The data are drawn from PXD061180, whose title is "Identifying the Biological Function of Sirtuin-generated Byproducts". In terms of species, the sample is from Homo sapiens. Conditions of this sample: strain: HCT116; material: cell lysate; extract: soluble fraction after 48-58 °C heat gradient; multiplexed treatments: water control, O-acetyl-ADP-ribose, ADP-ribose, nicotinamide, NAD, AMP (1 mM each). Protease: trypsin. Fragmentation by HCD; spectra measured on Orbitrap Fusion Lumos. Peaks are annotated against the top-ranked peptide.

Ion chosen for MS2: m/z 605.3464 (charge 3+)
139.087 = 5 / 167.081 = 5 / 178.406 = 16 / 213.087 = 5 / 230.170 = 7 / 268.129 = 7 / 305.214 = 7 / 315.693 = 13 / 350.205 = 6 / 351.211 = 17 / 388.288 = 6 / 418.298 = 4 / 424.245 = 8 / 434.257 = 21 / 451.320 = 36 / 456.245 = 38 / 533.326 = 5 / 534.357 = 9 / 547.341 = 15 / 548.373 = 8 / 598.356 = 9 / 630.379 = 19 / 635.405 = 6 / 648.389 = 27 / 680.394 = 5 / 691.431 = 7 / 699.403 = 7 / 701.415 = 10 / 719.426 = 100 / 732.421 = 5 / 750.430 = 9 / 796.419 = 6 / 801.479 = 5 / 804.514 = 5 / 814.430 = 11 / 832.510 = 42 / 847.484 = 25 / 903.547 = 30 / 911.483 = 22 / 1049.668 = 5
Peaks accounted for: 451.320 (y1 +K[TMTpro]), 598.356 (y2 +M[Oxidation]), 699.403 (y3 +T), 350.205 (y3 2+), 814.430 (y4 +S[Formyl]), 911.483 (y5 +P), 456.245 (y5 2+), 434.257 (b1 +[TMTpro]-E), 547.341 (b2 +I), 648.389 (b3 +T), 719.426 (b4 +A), 832.510 (b5 +L), 903.547 (b6 +A), 534.357 (y2-CH4SO), 635.405 (y3-CH4SO), 750.430 (y4-CH4SO), 796.419 (y4-H2O), 847.484 (y5-CH4SO), 424.245 (y5-CH4SO 2+), 630.379 (b3-H2O), 701.415 (b4-H2O), 691.431 (a4), 804.514 (a5), 213.087 (int(PS[Formyl])), 305.214 (cleaved tag)
Rank 1: [TMTpro]-EITALAPS[Formyl]TM[Oxidation]K[TMTpro], 90%
Error: +1.2 ppm
Cleavages seen: 10 of 10
Measured neutral mass: 1813.017 Da